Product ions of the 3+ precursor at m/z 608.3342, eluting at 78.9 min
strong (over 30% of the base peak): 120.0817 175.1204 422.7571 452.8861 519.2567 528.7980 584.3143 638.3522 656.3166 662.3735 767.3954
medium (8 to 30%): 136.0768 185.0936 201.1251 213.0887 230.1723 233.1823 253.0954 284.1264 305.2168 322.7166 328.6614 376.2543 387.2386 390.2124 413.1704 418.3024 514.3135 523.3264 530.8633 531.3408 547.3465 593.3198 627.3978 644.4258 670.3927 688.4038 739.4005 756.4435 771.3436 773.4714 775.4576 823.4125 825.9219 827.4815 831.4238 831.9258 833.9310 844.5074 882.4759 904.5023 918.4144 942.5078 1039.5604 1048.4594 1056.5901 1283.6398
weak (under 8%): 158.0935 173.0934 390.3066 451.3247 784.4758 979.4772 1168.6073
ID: [TMTpro]-AFDEPDAELSIRR (highly likely)
Modifications: a TMTpro tag on the N-terminus; Theoretical neutral mass: 1821.9546 Da; Precursor mass error: +14.4 ppm; Share of listed intensity explained: 57%; Bond coverage: 9 of 12; Order taken from the database: P5-D6, S10-R12
Peak assignments: 175.1204 y1+ | 422.7571 y7++ | 638.3522 b3+ | 120.0817 imm(F) | 767.3954 b4+ | 528.7980 y9++ | 584.3143 y10-H2O++ | 593.3198 y10++ | 844.5074 y7+ | 376.2543 b1+ | 322.7166 y5++ | 1039.5604 y9-NH3+ | 213.0887 internal-PD | 514.3135 y4-NH3+ | 627.3978 y5-NH3+ | 827.4815 y7-NH3+ | 942.5078 y8-NH3+ | 305.2168 intact tag | 1056.5901 y9+ | 644.4258 y5+ | 531.3408 y4+ | 756.4435 y6-NH3+ | 201.1251 internal-LS | 739.4005 a4+ | 387.2386 y6++ | 413.1704 internal-EPDA | 523.3264 b2+ | 773.4714 y6+ | 185.0936 internal-PD-CO | 1283.6398 y11-NH3+ | 284.1264 internal-PDA | 979.4772 b6+ | 1168.6073 y10-NH3+ | 158.0935 y1-NH3+
Another precursor seems to contribute: [TMTpro]-LEDLEFDHEQSR (3+, m/z 607.98): 390.2124 y3+ | 519.2567 y4+ | 547.3465 b2+ | 656.3166 y5+ | 662.3735 b3+ | 771.3436 y6+ | 775.4576 b4+ | 904.5023 b5+ | 918.4144 y7+

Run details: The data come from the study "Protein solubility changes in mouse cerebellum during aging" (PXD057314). Sample from Mus musculus. Sample conditions: run type: fraction series; material: cerebellum; fraction: 42. Proteolysis was carried out with trypsin. Mass spectrometer Orbitrap Exploris 480, fragmentation HCD.